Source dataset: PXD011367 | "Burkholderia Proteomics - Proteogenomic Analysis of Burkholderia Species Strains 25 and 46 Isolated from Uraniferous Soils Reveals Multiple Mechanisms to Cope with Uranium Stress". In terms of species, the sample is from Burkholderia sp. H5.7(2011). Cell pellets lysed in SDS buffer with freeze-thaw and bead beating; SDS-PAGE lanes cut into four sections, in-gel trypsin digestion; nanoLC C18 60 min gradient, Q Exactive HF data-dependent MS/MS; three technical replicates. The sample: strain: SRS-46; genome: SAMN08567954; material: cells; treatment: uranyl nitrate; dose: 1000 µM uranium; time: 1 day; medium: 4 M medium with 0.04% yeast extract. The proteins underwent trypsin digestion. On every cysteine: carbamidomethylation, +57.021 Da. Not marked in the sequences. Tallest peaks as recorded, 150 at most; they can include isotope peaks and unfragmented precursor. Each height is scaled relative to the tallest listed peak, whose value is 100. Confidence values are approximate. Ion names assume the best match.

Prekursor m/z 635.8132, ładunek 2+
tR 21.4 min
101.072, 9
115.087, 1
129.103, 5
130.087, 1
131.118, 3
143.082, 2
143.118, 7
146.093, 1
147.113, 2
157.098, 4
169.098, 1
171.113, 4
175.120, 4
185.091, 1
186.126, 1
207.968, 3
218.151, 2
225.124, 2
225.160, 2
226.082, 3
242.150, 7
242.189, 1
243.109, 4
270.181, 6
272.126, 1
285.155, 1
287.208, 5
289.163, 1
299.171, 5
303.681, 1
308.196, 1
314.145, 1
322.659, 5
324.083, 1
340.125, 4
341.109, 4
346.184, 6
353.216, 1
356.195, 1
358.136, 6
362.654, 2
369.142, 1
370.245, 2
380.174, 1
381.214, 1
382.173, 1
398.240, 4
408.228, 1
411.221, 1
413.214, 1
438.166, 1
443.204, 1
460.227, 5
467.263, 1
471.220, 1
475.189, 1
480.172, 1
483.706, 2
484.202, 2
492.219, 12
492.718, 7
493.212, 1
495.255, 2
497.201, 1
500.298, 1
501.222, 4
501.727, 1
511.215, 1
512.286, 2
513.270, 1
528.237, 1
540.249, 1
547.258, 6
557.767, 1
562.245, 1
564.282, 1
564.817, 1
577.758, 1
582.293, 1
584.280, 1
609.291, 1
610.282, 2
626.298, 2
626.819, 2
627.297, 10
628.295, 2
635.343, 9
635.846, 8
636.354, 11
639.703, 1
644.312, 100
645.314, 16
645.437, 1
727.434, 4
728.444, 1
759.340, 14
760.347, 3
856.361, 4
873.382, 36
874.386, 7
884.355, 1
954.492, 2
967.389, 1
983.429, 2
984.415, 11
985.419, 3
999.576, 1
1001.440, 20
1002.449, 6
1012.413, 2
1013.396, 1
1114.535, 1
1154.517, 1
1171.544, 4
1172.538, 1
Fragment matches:
175.120	y1+
289.163	y2+
346.184	y3+
460.227	y4+
547.258	y5+
644.312	y6+
322.659	y6++
759.340	y7+
380.174	y7++
873.382	y8+
1001.440	y9+
501.222	y9++
557.767	y10++
1171.544	y11+
157.098	b2+
270.181	b3+
398.240	b4+
512.286	b5+
443.204	y4-NH3+
626.298	y6-H2O+
314.145	y6-NH3++
856.361	y8-NH3+
983.429	y9-H2O+
984.415	y9-NH3+
492.219	y9-H2O++
1154.517	y11-NH3+
577.758	y11-NH3++
381.214	b4-NH3+
495.255	b5-NH3+
610.282	b6-NH3+
129.103	a2+
242.189	a3+
370.245	a4+
627.297	p-NH3++
143.118	internal-GI-CO
171.113	internal-GI
185.091	internal-PS
242.150	internal-IQ
243.109	internal-QN
299.171	internal-GIQ
356.195	internal-IQN
358.136	internal-QND
413.214	internal-GIQN
471.220	internal-IQND
101.072	imm(Q)
492.718	y9-H2O++ isotope
501.727	y9++ isotope
645.314	y6+ isotope
760.347	y7+ isotope
874.386	y8+ isotope
985.419	y9-NH3+ isotope
1002.449	y9+ isotope
1172.538	y11+ isotope
Leading candidate: VGIQNDPSNGNR (0.99)
Modifications: none
Formula: C50H83N19O20
Error: +4.5 ppm
Cleavages seen: 11 of 11
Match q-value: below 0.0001
Measured neutral mass: 1269.612 Da
Order not shown by the fragments: none